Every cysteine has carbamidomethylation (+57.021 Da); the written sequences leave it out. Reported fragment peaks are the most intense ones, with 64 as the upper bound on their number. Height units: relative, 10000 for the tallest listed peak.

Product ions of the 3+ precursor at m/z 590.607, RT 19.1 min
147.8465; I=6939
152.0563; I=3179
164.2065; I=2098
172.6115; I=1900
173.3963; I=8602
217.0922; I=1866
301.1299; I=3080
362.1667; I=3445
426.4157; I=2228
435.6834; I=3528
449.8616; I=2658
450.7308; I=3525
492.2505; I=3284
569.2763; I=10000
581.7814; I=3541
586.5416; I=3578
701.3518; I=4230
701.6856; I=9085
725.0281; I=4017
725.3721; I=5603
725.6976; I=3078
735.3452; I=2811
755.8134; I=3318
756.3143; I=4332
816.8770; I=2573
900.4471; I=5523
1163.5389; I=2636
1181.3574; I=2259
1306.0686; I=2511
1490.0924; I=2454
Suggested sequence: HYAHVDM(+15.99)PGHADYIK
Confidence: very likely
Could also be: none
Modifications: oxidation on M7; Formula: C79H112N22O23S; Calculated monoisotopic mass: 1768.7991 Da; Bond coverage: 5 of 14; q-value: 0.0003; From protein: Elongation factor Tu (tuf, A0A0D8FWX0); Protein positions: 77-91; Protein's organism: Ferrimicrobium acidiphilum
Explained peaks: {"301.1299": "b2+", "362.1667": "b6++", "435.6834": "b7++", "450.7308": "y8++", "569.2763": "precursor-CH4SO+++", "735.3452": "y13++", "755.8134": "b13++", "756.3143": "b13++ M+1", "816.8770": "y14++", "900.4471": "y8+"}

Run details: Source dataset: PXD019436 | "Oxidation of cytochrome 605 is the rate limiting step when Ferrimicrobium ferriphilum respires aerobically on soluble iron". Material from Ferrimicrobium acidiphilum DSM 19497 was analysed. Recorded for this sample: run type: fraction series; strain: DSM 19497; material: cells; fraction: basic reverse phase fraction 07. Digested with trypsin. MS2 spectra: HCD, acquired on Orbitrap Fusion.